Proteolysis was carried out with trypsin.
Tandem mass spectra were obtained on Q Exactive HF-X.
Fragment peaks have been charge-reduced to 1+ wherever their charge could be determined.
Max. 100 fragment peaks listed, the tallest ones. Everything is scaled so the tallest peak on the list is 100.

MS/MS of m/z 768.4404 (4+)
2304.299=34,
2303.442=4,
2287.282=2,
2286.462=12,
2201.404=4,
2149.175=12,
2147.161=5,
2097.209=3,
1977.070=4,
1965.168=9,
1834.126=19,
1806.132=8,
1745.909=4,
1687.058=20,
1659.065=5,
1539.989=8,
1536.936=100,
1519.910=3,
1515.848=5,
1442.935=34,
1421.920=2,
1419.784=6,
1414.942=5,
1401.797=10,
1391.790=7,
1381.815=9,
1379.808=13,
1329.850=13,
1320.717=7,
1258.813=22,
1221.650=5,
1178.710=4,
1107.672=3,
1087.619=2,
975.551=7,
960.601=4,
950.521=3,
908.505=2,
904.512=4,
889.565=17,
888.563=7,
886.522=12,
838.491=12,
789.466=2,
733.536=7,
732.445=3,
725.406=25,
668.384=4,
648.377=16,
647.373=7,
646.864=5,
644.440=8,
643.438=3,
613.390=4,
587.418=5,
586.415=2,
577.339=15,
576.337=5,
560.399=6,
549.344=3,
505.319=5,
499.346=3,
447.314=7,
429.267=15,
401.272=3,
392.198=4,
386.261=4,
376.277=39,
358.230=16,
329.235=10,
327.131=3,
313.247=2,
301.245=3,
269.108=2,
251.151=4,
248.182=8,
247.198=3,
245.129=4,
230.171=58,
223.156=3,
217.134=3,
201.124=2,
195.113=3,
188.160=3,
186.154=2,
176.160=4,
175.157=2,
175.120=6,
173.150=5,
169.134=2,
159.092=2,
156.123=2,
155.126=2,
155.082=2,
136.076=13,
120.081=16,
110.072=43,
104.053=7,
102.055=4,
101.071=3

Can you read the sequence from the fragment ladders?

The precursor is at m/z 768.4404, its charge is 4+, and its neutral mass is 3069.732 Da.

y-ion series, C-terminus onward, starting at 19.018 (water plus a proton):
y1 376.277: +357.259 = K(+229.16)
y2 505.319: +129.042 = E
y3 668.384: +163.065 = Y
y4 725.406: +57.022 = G
y5 838.491: +113.085 = L/I
y6 975.551: +137.060 = H
From the final y ion to the full peptide (MH+): 2095.19 = an open gap

b series (read from the N-terminus; start 1.007, a proton):
b ion 1258.813: +1257.806 = an open gap
b ion 1329.850: +71.037 = A
b ion 1442.935: +113.085 = L/I
b ion 1539.989: +97.054 = P
b ion 1687.058: +147.069 = F
b ion 1834.126: +147.068 = F
b ion 1965.168: +131.042 = M

Across the two ladders, b 1965.168 to the complement of y 975.551: 131.03 = M

These steps get as far as <1257.806>ALPFFMMHLGYEK(tmt), leaving the gaps open. Mass does not tell L from I, so L stands for either.

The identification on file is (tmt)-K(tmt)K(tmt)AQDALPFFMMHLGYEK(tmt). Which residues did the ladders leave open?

The gap of 1257.806 is (tmt)-K(tmt)K(tmt)AQD, calculated 1257.801.
Its calculated mass is 3069.732 Da, and the precursor gives 3069.732.

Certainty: firm, 99%
Matched peaks: 101.07 imm Q; 102.06 imm E; 104.05 imm M; 110.07 imm H; 120.08 imm F; 136.08 imm Y; 230.17 whole tag; 376.28 y1; 392.20 PFF internal; 505.32 y2; 668.38 y3; 725.41 y4; 838.49 y5; 975.55 y6; 1258.81 b5; 1329.85 b6; 1414.94 a7; 1442.94 b7; 1539.99 b8; 1659.07 a9; 1687.06 b9; 1806.13 a10; 1834.13 b10; 1965.17 b11